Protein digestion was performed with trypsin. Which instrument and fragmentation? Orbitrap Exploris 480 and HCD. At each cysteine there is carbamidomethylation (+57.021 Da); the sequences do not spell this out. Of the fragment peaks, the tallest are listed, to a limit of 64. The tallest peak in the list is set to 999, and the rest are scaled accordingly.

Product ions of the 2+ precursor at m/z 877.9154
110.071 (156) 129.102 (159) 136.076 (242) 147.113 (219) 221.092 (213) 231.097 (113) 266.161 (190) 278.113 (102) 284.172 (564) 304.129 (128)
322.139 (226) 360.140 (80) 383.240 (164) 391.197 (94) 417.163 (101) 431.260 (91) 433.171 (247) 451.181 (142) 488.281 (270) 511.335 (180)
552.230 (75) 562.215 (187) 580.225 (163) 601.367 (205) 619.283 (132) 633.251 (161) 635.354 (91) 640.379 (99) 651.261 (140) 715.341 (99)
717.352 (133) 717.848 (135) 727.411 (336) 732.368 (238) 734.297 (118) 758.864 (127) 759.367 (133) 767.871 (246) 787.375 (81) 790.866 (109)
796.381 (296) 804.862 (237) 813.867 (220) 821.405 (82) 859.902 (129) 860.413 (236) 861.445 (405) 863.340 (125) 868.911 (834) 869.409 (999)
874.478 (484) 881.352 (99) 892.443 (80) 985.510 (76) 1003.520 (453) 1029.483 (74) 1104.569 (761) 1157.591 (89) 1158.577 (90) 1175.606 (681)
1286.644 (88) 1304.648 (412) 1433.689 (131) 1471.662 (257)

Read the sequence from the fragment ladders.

Precursor m/z = 877.9154, charge = 2+, neutral mass = 1753.816 Da.

The y ions, taken from the C-terminus, build up from water plus a proton (19.018):
y1 147.113: +128.095 = K
y2 284.172: +137.059 = H
y3 383.240: +99.068 = V
y4 511.335: +128.095 = K
y5 640.379: +129.044 = E
y6 727.411: +87.032 = S
y7 874.478: +147.067 = F
y8 1003.520: +129.042 = E
y9 1104.569: +101.049 = T
y10 1175.606: +71.037 = A
y11 1304.648: +129.042 = E
y12 1433.689: +129.041 = E
From the last y ion up to MH+: 321.13 = an unresolved gap

b ions: N-terminus first, starting mass one proton (1.007):
b2 221.092: +220.085 = tentatively G + Y, order unknown
b3 322.139: +101.047 = T
b4 451.181: +129.042 = E
b5 580.225: +129.044 = E
b6 651.261: +71.036 = A
b8 881.352: +230.091 = tentatively E + T, or M + V, order unknown
b 1471.662: +590.310 = an unresolved gap
Gap between the last b ion and the whole peptide (MH+, less water): 265.15 = tentatively H + K, order unknown

Putting the steps together: [220.085]TEEATEFSEKVHK. This is not a full sequence.

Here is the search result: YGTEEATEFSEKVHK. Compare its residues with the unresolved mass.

Gap 220.085 -> YG (220.085)
Total: 1753.816 Da calculated, 1753.816 Da from the precursor.

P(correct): 0.99
Fragment annotation: 869.409 is precursor-17^2; 868.911 is precursor-18^2; 1104.569 is y9; 1175.606 is y10; 284.172 is y2; 874.478 is y7; 1003.520 is y8; 1304.648 is y11; 727.411 is y6; 796.381 is y14^2; 1471.662 is b13; 433.171 is b4-18; 767.871 is y13^2; 136.076 is immonium Y; 804.862 is b14^2; 322.139 is b3; 147.113 is y1; 221.092 is b2; 266.161 is y2-18; 562.215 is b5-18; 511.335 is y4; 383.240 is y3; 580.225 is b5; 633.251 is b6-18; 129.102 is y1-18; 110.071 is immonium H; 451.181 is b4; 651.261 is b6; 717.848 is y12^2 isotope; 717.352 is y12^2; 759.367 is y13-17^2; 1433.689 is y12; 304.129 is b3-18; 758.864 is y13-18^2; 863.340 is b8-18; 734.297 is b7-18; 231.097 is int TE; 417.163 is int GTEE; 881.352 is b8; 640.379 is y5; 1158.577 is y10-17; 1157.591 is y10-18; 1286.644 is y11-18; 787.375 is y14-18^2; 360.140 is int TEE; 985.510 is y8-18; 552.230 is a5